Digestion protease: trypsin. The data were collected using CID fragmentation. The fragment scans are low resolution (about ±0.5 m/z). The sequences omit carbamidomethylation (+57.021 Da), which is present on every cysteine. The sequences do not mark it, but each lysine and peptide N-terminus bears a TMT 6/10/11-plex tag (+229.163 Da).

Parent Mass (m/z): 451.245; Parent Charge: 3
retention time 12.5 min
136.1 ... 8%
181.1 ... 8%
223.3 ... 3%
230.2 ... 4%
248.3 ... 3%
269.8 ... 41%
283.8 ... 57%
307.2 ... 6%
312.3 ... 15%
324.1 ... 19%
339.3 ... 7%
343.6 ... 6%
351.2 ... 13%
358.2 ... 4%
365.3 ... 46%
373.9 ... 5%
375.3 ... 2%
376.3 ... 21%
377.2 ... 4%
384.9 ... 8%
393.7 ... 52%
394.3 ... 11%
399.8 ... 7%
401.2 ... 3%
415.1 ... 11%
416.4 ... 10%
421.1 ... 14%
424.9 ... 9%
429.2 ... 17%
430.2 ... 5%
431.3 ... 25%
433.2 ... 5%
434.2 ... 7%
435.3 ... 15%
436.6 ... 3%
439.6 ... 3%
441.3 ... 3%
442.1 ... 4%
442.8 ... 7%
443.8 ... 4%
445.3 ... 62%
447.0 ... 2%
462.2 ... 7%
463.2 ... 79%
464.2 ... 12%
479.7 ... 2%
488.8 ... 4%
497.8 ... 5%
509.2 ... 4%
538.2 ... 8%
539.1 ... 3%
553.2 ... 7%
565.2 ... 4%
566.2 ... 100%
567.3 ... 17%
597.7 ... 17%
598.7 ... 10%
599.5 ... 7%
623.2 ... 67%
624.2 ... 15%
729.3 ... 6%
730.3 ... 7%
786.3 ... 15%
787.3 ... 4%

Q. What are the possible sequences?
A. {"QAHYCSK": "high"}

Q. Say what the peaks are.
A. b3^2 283.8, y3^2 312.3, b4^2 365.3, y1 376.3, y1 isotope 377.2, y4^2 393.7, a2 401.2, b2 429.2, b2 isotope 430.2, y5^2 462.2, y2 463.2, y2 isotope 464.2, y6^2 497.8, a3 538.2, b3 566.2, b3 isotope 567.3, y3 623.2, y3 isotope 624.2, b4 729.3, y4 786.3, y4 isotope 787.3

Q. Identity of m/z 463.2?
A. The ion y2 gives the peak at m/z 463.2; it corresponds to the last 2 residues (SK), charge 1+.

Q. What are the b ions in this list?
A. b2, b3 and b4.

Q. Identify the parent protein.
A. Programmed cell death protein 2 (Pdcd2, P46718), residues 150 to 156; the same sequence is also encoded elsewhere (other genes: 1).

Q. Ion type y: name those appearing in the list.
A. y1, y2, y3, y4, y5 and y6.